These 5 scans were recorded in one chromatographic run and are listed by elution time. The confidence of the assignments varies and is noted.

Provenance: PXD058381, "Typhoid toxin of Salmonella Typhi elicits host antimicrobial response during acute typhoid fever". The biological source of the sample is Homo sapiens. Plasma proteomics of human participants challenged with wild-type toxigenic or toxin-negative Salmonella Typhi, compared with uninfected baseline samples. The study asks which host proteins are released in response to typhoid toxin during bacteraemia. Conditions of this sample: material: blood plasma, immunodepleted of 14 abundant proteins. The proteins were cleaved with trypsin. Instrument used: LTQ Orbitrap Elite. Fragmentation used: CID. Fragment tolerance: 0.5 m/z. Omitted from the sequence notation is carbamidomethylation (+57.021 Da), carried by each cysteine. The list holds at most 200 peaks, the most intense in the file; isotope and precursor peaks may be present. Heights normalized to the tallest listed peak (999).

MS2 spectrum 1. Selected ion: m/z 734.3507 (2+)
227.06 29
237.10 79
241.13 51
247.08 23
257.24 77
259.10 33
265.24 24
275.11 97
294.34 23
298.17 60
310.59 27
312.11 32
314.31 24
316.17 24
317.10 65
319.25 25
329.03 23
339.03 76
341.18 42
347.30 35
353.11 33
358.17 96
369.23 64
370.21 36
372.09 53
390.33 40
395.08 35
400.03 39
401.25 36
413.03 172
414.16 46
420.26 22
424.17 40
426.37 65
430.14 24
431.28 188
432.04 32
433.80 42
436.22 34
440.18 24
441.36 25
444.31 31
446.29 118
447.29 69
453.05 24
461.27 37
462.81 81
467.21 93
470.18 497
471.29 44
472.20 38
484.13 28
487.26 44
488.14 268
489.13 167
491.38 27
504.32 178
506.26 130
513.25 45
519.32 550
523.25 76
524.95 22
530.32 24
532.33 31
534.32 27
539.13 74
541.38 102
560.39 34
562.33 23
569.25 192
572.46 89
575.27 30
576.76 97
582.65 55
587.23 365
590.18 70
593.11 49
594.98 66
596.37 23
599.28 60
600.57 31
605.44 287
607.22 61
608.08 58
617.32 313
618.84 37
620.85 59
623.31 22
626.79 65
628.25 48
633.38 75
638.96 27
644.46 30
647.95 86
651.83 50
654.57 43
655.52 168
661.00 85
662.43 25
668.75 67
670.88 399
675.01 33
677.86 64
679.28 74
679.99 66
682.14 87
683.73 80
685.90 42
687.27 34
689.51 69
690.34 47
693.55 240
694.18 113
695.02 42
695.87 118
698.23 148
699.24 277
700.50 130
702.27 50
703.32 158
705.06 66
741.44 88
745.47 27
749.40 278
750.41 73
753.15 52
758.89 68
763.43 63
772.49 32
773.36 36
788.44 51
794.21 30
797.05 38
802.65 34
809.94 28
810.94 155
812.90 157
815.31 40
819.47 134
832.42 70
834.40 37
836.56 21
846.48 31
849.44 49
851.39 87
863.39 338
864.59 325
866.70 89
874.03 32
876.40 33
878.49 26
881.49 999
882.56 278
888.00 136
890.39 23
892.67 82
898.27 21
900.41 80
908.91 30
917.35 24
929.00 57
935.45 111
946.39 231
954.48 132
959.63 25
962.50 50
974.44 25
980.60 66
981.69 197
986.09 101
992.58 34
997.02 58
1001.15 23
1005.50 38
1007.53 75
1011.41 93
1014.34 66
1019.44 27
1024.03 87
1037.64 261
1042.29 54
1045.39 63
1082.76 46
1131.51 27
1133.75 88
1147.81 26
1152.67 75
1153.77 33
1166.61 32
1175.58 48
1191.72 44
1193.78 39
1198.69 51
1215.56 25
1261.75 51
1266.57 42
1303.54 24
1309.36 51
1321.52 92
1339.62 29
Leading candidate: [+27.9949]-TEGDGVYTLNDKK
P(correct): 0.75
Not ruled out: anything else, probability 0.25
Assignments: b2-H2O = 241.13, y2-H2O = 257.24, b2 = 259.10, y2 = 275.11, b3-H2O = 298.17, b3 = 316.17, y3 = 390.33, b4 = 431.28, b5-H2O = 470.18, b5-H2O isotope = 471.29, b5 = 488.14, y4 = 504.32, y9++ = 519.32, b6-H2O = 569.25, y10++ = 576.76, b6 = 587.23, y11++ = 605.44, y5 = 617.32, b8 = 851.39, y7 = 881.49, y7 isotope = 882.56, b9-H2O = 946.39, y8-H2O = 962.50, y8 = 980.60, y9 = 1037.64, y10 = 1152.67, y10 isotope = 1153.77, b12-H2O = 1303.54, b12 = 1321.52

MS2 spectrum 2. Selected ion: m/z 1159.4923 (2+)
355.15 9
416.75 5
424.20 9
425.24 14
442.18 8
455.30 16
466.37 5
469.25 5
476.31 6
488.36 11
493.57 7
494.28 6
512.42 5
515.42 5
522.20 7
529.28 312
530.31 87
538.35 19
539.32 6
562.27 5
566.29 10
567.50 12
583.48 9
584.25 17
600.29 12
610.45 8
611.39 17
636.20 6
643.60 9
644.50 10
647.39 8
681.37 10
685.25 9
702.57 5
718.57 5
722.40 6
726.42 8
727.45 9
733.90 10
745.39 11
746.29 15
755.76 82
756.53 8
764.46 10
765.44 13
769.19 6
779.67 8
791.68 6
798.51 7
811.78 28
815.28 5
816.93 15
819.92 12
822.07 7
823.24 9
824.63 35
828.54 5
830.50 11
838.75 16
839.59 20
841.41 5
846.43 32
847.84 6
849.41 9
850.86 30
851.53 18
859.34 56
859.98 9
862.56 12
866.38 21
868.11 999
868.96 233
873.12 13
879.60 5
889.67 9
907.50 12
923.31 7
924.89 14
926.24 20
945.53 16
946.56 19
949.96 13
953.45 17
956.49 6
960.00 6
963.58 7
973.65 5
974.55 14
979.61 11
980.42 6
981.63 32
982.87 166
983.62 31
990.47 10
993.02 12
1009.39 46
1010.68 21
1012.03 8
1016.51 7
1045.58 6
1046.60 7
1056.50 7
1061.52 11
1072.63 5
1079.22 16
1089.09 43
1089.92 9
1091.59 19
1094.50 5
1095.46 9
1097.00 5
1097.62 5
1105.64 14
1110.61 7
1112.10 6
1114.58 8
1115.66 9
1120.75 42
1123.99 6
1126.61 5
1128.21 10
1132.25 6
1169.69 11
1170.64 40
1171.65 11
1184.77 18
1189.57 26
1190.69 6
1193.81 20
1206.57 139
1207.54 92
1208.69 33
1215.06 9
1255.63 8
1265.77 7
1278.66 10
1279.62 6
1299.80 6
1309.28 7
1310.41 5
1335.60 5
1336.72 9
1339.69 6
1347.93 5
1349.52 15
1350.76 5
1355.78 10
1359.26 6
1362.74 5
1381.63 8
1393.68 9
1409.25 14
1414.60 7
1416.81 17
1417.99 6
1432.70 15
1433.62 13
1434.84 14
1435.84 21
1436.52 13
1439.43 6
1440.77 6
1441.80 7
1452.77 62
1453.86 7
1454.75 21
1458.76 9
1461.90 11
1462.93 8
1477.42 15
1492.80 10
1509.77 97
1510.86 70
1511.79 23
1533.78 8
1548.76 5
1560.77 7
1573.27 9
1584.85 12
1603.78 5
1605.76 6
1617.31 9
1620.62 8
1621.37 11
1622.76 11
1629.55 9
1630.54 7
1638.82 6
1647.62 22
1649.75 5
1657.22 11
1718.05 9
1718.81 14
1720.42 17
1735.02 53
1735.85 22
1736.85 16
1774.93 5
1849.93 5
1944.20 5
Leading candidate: [+27.9949]-NPDNDPQGPWCYTTDPEKR
P(correct): 0.85
Not ruled out: anything else, probability 0.15
From protein: Plasminogen (PLG, P00747)
Residues: 154-172
Assignments: y4 = 529.28, y4 isotope = 530.31, y12++ = 755.76, y7 = 846.43, b8 = 866.38, y14++ = 868.11, y16++ = 982.87, y8 = 1009.39, y11-NH3 = 1435.84, y11 = 1452.77, y11 isotope = 1453.86, b12-H2O = 1454.75, y12 = 1509.77, y12 isotope = 1510.86, y14 = 1735.02, y14 isotope = 1735.85

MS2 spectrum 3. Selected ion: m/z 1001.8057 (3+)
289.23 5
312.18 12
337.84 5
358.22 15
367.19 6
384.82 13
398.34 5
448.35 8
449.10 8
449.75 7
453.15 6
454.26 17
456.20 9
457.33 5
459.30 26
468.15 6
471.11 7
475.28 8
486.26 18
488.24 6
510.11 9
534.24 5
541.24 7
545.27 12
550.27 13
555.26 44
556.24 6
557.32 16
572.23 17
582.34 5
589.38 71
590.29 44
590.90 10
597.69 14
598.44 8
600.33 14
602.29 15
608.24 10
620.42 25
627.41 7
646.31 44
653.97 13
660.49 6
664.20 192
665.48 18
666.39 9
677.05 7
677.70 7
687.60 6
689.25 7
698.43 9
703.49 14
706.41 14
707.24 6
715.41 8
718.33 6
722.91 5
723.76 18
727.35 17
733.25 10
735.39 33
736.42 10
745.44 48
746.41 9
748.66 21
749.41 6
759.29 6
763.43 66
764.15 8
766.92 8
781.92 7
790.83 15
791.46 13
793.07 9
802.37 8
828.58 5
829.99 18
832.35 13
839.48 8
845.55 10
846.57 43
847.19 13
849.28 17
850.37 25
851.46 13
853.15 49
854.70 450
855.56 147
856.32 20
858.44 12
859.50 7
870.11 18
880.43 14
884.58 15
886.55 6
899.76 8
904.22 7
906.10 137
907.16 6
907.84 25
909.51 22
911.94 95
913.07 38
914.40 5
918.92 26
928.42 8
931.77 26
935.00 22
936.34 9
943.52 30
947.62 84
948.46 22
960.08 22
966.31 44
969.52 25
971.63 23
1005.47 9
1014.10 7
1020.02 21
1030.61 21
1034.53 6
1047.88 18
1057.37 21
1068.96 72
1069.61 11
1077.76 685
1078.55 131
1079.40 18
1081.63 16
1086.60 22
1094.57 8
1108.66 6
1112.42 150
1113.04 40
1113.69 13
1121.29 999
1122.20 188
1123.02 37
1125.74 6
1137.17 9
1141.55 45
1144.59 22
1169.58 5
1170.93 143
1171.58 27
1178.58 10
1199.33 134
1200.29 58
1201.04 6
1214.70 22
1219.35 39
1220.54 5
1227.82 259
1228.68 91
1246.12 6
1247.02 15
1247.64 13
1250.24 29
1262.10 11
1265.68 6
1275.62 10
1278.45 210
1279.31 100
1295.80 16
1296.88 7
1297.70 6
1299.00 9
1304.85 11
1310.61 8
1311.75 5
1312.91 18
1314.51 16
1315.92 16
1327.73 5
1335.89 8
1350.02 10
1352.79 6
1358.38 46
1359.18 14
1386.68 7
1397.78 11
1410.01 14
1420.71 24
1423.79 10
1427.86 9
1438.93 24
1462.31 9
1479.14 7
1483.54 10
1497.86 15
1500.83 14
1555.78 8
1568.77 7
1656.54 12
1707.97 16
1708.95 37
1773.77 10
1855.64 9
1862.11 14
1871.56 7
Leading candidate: [+27.9949]-FLCTGGVSPYADPNTCRGDSGGPLIVHK
P(correct): 0.85
Not ruled out: anything else, probability 0.15
From protein: Complement factor B (CFB, P00751)
Residues: 680-707
Assignments: b5-H2O = 589.38, b6-H2O = 646.31, b6 = 664.20, a7 = 735.39, b8 = 850.37, b8 isotope = 851.46, y16++ = 854.70, y26+++ = 906.10, y17++ = 911.94, y18++ or b9 = 947.62, y19-H2O++ = 1020.02, y20++ = 1077.76, y21++ or b21++ = 1121.29, y22++ = 1170.93, y23++ = 1199.33, y24++ = 1227.82, y25++ or b12-H2O = 1278.45, y26++ = 1358.38

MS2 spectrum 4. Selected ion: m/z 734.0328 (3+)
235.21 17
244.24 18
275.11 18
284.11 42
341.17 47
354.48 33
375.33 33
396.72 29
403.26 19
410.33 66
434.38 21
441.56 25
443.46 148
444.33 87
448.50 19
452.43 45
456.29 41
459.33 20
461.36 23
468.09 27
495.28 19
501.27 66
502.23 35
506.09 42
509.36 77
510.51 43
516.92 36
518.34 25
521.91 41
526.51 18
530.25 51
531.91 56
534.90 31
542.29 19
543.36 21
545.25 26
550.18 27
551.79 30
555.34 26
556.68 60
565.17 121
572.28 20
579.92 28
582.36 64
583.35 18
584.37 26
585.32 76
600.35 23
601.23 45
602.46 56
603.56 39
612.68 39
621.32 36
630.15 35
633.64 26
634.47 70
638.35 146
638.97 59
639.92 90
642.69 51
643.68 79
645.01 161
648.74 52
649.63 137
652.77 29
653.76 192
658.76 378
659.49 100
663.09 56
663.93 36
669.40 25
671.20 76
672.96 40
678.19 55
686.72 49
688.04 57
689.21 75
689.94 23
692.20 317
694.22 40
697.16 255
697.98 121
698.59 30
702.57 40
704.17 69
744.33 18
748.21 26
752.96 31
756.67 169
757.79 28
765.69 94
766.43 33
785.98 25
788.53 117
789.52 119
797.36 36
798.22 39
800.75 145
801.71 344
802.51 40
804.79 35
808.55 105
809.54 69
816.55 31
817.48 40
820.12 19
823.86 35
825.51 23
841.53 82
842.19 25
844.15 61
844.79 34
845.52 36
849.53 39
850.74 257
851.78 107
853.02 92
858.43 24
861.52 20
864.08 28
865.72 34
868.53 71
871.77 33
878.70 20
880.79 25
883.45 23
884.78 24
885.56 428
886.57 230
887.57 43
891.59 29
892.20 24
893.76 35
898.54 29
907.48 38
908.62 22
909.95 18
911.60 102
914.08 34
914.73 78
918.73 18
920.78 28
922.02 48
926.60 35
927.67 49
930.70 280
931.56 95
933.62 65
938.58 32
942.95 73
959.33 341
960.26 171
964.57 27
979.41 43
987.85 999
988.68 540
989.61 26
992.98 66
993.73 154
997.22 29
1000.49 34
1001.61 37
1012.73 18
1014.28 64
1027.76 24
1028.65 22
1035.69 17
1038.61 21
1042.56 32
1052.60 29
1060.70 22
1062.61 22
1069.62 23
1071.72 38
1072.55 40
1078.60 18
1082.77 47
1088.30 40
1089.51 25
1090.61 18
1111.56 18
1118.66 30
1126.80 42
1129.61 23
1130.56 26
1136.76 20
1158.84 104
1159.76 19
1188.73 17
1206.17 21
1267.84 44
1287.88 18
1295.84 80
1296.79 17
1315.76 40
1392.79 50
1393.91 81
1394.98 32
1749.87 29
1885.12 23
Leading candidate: [+27.9949]-VVGGCVAHPHSWPWQVSLR
P(correct): 0.85
Not ruled out: anything else, probability 0.15
From protein: Plasminogen (PLG, P00747)
Residues: 581-599
Assignments: b3 = 284.11, b4 = 341.17, y3 = 375.33, y7++ = 443.46, b5 = 501.27, b11++ = 565.17, b6 = 600.35, y5 = 602.46, b17+++ = 638.35, b12-H2O++ = 649.63, b12++ or y17+++ = 658.76, y11++ = 697.16, y12-H2O++ = 756.67, y12++ = 765.69, y6 = 788.53, y13++ = 800.75, b8 = 808.55, b8 isotope = 809.54, y14-H2O++ = 841.53, y14++ = 850.74, y7 = 885.56, y7 isotope = 886.57, y15++ = 930.70, y16++ = 959.33, y17++ = 987.85, b10 = 1042.56, y8 = 1071.72, b11 = 1129.61, y9 = 1158.84, y9 isotope = 1159.76, y10 = 1295.84, y10 isotope = 1296.79, y11 = 1392.79

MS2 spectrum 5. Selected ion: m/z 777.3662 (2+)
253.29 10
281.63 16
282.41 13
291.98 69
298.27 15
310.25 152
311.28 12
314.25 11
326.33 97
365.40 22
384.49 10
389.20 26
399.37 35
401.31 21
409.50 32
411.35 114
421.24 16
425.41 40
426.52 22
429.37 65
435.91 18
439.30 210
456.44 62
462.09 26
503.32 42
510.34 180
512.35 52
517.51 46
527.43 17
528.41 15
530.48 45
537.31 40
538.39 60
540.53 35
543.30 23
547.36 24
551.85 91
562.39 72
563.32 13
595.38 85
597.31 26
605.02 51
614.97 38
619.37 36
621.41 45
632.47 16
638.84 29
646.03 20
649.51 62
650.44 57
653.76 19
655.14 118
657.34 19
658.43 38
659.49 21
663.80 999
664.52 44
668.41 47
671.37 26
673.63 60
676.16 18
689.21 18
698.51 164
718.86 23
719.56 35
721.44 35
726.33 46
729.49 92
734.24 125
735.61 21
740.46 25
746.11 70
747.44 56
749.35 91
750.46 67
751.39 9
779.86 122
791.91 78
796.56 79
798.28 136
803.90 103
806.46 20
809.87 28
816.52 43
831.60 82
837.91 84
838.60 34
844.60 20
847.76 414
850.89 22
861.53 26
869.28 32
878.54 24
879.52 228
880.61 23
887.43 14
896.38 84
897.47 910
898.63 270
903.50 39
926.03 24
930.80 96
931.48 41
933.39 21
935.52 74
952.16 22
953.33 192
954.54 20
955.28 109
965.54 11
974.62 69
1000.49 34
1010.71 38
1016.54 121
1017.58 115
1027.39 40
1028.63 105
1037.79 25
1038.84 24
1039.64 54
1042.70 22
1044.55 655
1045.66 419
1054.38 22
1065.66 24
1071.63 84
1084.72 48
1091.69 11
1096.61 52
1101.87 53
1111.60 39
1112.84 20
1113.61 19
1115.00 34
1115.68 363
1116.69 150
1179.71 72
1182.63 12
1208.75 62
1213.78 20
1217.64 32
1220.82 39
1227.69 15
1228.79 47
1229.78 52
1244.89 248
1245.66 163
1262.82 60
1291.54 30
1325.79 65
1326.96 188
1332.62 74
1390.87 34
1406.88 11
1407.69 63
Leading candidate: [+27.9949]-AEPLAFTFSHDYK
P(correct): 0.85
Not ruled out: anything else, probability 0.15
From protein: Apolipoprotein B-100 (APOB, P04114)
Residues: 1935-1947
Assignments: y2 = 310.25, b3 = 326.33, a4 = 411.35, y3 = 425.41, b4 = 439.30, b5 = 510.34, y4 = 562.39, y4 isotope = 563.32, y5 = 649.51, y11++ = 663.80, b7-H2O = 740.46, y7-H2O = 879.52, y7-H2O isotope = 880.61, y7 = 897.47, y7 isotope = 898.63, b9-H2O = 974.62, y8 = 1044.55, y8 isotope = 1045.66, b10-H2O = 1111.60, y9 = 1115.68, y9 isotope = 1116.69, y11 = 1325.79, b12 = 1407.69